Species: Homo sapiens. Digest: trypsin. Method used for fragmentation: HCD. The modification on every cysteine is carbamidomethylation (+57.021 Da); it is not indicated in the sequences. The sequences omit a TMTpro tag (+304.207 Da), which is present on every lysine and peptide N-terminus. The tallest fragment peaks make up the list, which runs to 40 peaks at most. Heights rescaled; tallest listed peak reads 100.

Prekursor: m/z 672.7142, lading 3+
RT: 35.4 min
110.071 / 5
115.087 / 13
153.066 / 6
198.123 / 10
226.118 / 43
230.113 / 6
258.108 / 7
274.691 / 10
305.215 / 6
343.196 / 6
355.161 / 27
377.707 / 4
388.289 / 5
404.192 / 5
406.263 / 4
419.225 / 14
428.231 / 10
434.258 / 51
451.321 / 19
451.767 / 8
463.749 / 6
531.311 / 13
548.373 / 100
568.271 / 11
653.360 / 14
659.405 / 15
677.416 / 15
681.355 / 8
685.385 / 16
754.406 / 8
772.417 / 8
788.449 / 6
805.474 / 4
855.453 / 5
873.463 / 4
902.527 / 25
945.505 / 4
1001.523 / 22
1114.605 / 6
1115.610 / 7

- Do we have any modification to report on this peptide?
  No reportable modification.

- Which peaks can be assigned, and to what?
  y1 +K 451.321; y2 +P 548.373; y2^2+ 274.691; y3 +E 677.416; y4 +Q 805.474; y5 +P 902.527; y5^2+ 451.767; b1 +E 434.258; b2 +P 531.311; b4 +PG 685.385; b5 +S 772.417; b6 +T 873.463; b8 +AG 1001.523; b9 +L 1114.605; y3-H2O 659.405; y4-NH3 788.449; b5-H2O 754.406; b6-H2O 855.453; a1 406.263; internal-PQ-CO 198.123; internal-PQ 226.118; internal-TAG 230.113; internal-QE 258.108; internal-TAGL 343.196; internal-PQE 355.161; intact tag 305.215; b9 iso1 1115.610

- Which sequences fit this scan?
  1. EPPGSTAGLPQEPK, probability 99%